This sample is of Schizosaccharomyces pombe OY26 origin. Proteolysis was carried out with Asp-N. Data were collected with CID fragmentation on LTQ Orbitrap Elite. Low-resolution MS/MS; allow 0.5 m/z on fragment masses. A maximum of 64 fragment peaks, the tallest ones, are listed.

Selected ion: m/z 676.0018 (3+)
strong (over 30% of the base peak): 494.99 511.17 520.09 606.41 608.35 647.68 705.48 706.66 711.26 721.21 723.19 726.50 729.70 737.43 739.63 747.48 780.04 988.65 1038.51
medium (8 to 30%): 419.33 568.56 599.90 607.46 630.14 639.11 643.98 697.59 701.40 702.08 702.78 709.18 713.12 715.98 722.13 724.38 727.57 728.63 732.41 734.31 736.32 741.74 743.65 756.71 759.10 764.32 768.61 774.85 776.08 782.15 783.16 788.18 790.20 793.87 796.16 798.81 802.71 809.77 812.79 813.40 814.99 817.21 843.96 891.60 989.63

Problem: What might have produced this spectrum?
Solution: DHREWLSNPWVGFASPK [almost certain]

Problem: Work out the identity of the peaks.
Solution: b6²⁺ at 419.33, y9²⁺ at 494.99, b8²⁺ at 520.09, b9²⁺ at 568.56, y6 at 606.41, y6 isotope at 607.46, b11-H2O²⁺ at 702.08, y7 at 705.48, b11²⁺ at 711.26, b12²⁺ at 739.63, y14²⁺ at 809.77, y8 at 891.60, y9 at 988.65, y9 isotope at 989.63, b8 at 1038.51

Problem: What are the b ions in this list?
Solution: b6, b8, b9, b11 and b12.